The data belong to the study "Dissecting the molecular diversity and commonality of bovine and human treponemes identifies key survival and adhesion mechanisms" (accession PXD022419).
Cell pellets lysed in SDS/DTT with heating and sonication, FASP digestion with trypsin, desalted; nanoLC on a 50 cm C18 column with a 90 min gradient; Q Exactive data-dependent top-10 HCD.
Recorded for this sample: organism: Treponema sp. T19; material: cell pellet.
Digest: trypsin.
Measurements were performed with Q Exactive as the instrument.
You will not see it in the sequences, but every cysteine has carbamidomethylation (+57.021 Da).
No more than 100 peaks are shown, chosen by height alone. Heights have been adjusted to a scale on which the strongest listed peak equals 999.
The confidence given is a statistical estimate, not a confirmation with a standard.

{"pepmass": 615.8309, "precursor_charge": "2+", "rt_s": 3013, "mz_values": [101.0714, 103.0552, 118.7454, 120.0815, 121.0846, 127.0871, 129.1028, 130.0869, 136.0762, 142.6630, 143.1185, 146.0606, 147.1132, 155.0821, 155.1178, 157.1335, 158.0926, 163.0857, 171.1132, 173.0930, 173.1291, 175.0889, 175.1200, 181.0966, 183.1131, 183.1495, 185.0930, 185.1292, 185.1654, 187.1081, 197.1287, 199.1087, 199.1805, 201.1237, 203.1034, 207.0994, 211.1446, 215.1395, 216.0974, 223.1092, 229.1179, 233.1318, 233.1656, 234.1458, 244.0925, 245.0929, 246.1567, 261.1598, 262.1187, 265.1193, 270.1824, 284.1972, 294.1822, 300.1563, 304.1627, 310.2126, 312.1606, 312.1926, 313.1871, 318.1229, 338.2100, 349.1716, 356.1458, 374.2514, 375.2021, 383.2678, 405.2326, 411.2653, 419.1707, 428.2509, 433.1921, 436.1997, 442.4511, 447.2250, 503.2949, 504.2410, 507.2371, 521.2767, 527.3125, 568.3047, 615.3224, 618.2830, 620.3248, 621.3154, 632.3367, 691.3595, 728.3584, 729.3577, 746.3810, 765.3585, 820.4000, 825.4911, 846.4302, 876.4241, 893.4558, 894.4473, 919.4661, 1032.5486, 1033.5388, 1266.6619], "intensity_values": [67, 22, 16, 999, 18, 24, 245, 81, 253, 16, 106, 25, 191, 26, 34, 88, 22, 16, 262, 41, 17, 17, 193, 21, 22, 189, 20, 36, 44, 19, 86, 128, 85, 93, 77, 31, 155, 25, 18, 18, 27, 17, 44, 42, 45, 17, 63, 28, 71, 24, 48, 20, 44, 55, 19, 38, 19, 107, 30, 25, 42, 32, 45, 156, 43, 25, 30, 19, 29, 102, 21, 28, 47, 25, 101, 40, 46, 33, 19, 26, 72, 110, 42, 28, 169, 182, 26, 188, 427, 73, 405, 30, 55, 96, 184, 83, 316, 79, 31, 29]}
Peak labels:
- 175.1200: y1 +R
- 436.1997: y3 +TC
- 507.2371: y4 +A
- 620.3248: y5 +L
- 691.3595: y6 +A
- 820.4000: y7 +E
- 919.4661: y8 +V
- 1032.5486: y9 +L
- 199.1087: b2 +TP
- 312.1926: b3 +L
- 411.2653: b4 +V
- 158.0926: y1-NH3
- 318.1229: y2-NH3
- 419.1707: y3-NH3
- 181.0966: b2-H2O
- 294.1822: b3-H2O
- 171.1132: a2
- 284.1972: a3
- 383.2678: a4
- 300.1563: internal-VEA
- 310.2126: internal-PLV
Candidates: {"TPLVEALATCR": "99%"}
PTMs: only the fixed ones
Molecular formula: C52H91N15O17S
Error: +2.8 ppm
Bonds covered: 8 of 10
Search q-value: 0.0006
Source protein: Ankyrin repeat protein (HMPREF9195_01751, A0AA87NRF4)
Measured neutral mass: 1229.647 Da
Order taken from the database: T1-P2, T9-C10